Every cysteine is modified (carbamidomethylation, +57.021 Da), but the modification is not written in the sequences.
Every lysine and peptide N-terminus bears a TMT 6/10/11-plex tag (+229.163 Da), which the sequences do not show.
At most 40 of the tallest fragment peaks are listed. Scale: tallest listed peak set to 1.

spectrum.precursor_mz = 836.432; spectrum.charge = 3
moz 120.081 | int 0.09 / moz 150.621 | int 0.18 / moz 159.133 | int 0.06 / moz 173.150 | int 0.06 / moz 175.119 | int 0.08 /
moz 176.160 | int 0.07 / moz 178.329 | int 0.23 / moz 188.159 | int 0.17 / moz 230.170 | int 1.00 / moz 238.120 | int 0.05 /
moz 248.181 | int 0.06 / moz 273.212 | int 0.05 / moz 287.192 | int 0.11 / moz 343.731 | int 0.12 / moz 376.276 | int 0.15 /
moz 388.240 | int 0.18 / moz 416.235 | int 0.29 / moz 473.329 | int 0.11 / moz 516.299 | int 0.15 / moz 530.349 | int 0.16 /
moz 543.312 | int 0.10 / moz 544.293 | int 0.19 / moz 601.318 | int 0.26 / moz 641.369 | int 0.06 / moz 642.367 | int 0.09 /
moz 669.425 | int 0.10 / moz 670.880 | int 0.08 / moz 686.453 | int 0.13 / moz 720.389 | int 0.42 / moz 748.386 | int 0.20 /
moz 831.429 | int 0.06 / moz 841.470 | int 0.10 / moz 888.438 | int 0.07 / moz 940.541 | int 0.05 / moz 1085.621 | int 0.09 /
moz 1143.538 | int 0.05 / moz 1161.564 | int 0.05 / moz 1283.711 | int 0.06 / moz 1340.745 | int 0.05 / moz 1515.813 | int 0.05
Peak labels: 376.276: y1 +K, 473.329: y2 +P, 530.349: y3 +G, 686.453: y4 +R, 343.731: y4^2+, 1085.621: y9, 543.312: y9^2+, 1283.711: y11 +PT, 642.367: y11^2+, 1340.745: y12 +G, 670.880: y12^2+, 287.192: b1 +G, 416.235: b2 +E, 544.293: b3 +Q, 601.318: b4 +G, 748.386: b5 +F, 669.425: y4-NH3, 841.470: y6-NH3, 940.541: y7-NH3, 888.438: b7-CH4SO, 388.240: a2, 516.299: a3, 720.389: a5, 120.081: imm F, 230.170: tag ion
Top candidate: GEQGFM[Oxidation]GNTGPTGAVGDRGPK (99%)
Chemical formula: C100[13C]8H173N29[15N]2O35S; Explained intensity: 77%; Bond coverage: 12 of 20; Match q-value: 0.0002; Source protein: Collagen alpha-2(IV) chain (COL4A2, P08572)

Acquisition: The sample was obtained from Homo sapiens. Recorded for this sample: material: lower extremity artery. The protease used was trypsin. MS instrument: TripleTOF 5600 | fragmentation: HCD.